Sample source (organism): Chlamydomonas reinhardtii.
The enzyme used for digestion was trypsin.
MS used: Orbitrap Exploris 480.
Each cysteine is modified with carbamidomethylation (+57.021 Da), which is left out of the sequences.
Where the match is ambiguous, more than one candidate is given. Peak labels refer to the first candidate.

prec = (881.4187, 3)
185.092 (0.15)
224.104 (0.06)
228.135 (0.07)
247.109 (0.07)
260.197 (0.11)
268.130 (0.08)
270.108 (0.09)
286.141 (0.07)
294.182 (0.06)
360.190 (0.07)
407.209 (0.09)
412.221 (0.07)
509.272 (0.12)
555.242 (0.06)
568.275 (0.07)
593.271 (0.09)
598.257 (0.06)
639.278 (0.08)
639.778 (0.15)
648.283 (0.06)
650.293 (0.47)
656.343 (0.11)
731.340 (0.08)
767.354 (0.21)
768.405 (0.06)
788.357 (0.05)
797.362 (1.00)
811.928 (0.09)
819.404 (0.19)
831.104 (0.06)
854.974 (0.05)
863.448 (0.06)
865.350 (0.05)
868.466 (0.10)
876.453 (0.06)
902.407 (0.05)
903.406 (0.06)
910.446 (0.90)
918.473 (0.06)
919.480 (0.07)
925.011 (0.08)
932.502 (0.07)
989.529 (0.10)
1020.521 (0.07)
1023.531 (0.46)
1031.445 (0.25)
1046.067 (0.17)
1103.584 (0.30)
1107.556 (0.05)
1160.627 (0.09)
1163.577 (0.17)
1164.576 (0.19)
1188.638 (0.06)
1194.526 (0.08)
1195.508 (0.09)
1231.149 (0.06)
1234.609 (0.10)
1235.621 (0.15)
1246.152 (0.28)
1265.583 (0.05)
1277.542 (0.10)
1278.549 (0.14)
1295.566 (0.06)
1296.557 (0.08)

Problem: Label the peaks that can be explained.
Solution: b2-H2O (185.092), y2 (294.182), y4 (509.272), b5 (568.275), b12-H2O^2+ (639.278), b12^2+ (648.283), y5 (656.343), b6 (731.340), b7 (788.357), y6 (819.404), b9 (902.407), b9 isotope (903.406), y7 (918.473), b10 (1031.445), y10 (1163.577), y10 isotope (1164.576), b11 (1194.526), y11 (1234.609), y11 isotope (1235.621), b12-H2O (1277.542), b12-H2O isotope (1278.549), b12 (1295.566)

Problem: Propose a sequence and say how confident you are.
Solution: TTVHEYGGGEYTLAGSTVYFTNFK
Confidence: 0.99
Lower-ranked matches: n/a

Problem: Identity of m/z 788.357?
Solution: It is b7 at m/z 788.357: the first 7 residues (TTVHEYG), charge 1+.